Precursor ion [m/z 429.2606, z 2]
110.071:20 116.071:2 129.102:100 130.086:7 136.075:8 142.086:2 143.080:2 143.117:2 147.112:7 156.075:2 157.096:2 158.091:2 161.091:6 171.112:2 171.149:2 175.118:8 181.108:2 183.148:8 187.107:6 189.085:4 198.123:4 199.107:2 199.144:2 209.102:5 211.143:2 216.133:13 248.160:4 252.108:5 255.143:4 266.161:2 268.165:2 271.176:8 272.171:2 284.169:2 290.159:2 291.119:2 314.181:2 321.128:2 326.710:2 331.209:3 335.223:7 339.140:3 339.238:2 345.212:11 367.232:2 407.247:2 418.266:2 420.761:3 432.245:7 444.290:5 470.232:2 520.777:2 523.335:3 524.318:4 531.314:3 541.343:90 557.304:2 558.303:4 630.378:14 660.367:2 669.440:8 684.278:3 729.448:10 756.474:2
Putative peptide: TSKPIGVR (prob. 0.99)
Chemical formula: C37H68N12O11
Theoretical neutral mass: 856.5131 Da
Mass error: -7.5 ppm
Cleavages seen: 6 of 7
Observed mass: 856.507 Da
Order not shown by the fragments: G6-V7
Explained peaks:
158.091	y1-NH3
161.091	a2
175.118	y1
189.085	b2
199.107	b4-NH3++
268.165	internal PIG
271.176	y5++
314.181	y3-NH3
326.710	y6-NH3++
331.209	y3
335.223	y6++
339.238	internal KPI
367.232	internal PIGV
444.290	y4
524.318	y5-NH3
541.343	y5
669.440	y6
756.474	y7
Probable co-eluting peptide: KVVVSPTK (2+), giving y1 147.112, y2 248.160, y3 345.212, y4 432.245, y5 531.314, y6 630.378, y7 729.448

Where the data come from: enzyme=trypsin. MS/MS on Orbitrap Exploris 480, fragmentation by HCD.